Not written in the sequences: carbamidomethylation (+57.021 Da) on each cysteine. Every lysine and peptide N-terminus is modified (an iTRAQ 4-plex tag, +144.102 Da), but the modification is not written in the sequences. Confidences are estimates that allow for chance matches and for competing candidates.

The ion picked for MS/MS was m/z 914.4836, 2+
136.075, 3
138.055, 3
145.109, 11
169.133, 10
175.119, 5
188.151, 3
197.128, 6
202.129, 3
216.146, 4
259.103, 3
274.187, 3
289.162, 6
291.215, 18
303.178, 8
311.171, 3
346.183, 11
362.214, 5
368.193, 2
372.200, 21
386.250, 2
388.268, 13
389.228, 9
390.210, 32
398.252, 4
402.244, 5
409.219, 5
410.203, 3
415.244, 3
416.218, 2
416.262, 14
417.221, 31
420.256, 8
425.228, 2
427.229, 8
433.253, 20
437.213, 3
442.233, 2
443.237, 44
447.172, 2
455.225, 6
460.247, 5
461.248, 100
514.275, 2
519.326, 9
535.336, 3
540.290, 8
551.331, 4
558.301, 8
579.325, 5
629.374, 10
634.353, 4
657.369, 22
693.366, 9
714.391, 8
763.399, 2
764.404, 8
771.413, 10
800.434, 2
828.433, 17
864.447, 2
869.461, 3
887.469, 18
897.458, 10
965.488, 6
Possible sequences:
1. ASLYNAVTTEDVEK, probability 99%
Chemical formula: C74[13C]6H130N18[15N]2O28 | Calculated monoisotopic mass: 1826.9505 Da | Explained intensity: 23% | Bonds covered: 13 of 13 | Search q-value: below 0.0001 | Protein: Phosphoserine aminotransferase (Psat1, Q99K85)
Ions assigned: imm. Y (136.08), tag ion (145.11), a1 (188.15), b1 (216.15), y1-NH3 (274.19), y1 (291.22), b2 (303.18), a3 (388.27), b3-H2O (398.25), y2-H2O (402.24), b3 (416.26), y2 (420.26), int. TTED (447.17), y3 (519.33), a4 (551.33), b4 (579.33), y4 (634.35), b5 (693.37), y5 (763.40), b6 (764.40), y6 (864.45), y7 (965.49)

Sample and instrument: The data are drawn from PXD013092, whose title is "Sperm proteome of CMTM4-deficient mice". The sample was taken from Mus musculus. Conditions of this sample: material: sperm; itraq mix: Cmtm4 knockout and wild type. Protein digestion was performed with trypsin. Acquired on Q Exactive.